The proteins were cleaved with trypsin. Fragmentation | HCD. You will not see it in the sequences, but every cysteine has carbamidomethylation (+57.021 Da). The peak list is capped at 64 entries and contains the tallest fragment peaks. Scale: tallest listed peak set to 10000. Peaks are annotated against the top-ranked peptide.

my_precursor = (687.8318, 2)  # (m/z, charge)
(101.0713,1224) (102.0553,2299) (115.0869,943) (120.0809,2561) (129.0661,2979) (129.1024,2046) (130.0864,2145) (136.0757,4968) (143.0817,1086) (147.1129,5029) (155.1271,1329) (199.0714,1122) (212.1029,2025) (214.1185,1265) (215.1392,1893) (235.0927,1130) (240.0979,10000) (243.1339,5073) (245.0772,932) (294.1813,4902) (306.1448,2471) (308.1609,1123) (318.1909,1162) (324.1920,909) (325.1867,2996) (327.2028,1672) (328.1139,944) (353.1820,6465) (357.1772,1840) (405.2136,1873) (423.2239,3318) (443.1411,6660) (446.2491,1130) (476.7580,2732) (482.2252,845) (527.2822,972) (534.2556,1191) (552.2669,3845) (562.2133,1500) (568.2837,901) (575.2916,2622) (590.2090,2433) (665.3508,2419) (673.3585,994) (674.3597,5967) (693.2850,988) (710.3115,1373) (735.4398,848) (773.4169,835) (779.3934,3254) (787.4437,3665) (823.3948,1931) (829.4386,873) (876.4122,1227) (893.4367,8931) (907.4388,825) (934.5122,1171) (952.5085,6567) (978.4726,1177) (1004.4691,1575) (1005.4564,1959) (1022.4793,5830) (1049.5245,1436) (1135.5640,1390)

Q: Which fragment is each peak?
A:
m/z 147.1129: y1+
m/z 294.1813: y2+
m/z 423.2239: y3+
m/z 552.2669: y4+
m/z 665.3508: y5+
m/z 779.3934: y6+
m/z 893.4367: y7+
m/z 1022.4793: y8+
m/z 1135.5640: y9+
m/z 568.2837: y9++
m/z 240.0979: b2+
m/z 353.1820: b3+
m/z 482.2252: b4+
m/z 710.3115: b6+
m/z 823.3948: b7+
m/z 129.1024: y1-H2O+
m/z 130.0864: y1-NH3+
m/z 405.2136: y3-H2O+
m/z 534.2556: y4-H2O+
m/z 876.4122: y7-NH3+
m/z 1004.4691: y8-H2O+
m/z 1005.4564: y8-NH3+
m/z 693.2850: b6-NH3+
m/z 212.1029: a2+
m/z 325.1867: a3+
m/z 215.1392: int LE-CO
m/z 243.1339: int LE
m/z 357.1772: int LEN
m/z 101.0713: imm. Q
m/z 102.0553: imm. E
m/z 120.0809: imm. F

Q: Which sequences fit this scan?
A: (pyro)-QQLENNLEEFK
Probability correct: 99%
Alternative assignments: none

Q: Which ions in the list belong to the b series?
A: b2, b3, b4, b6 and b7.

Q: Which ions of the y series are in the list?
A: y1, y2, y3, y4, y5, y6, y7, y8 and y9.

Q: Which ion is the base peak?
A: m/z 240.0979 is assigned as b2+, that is, the first 2 residues (QQ), charge 1+.

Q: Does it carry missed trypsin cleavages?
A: Zero missed sites.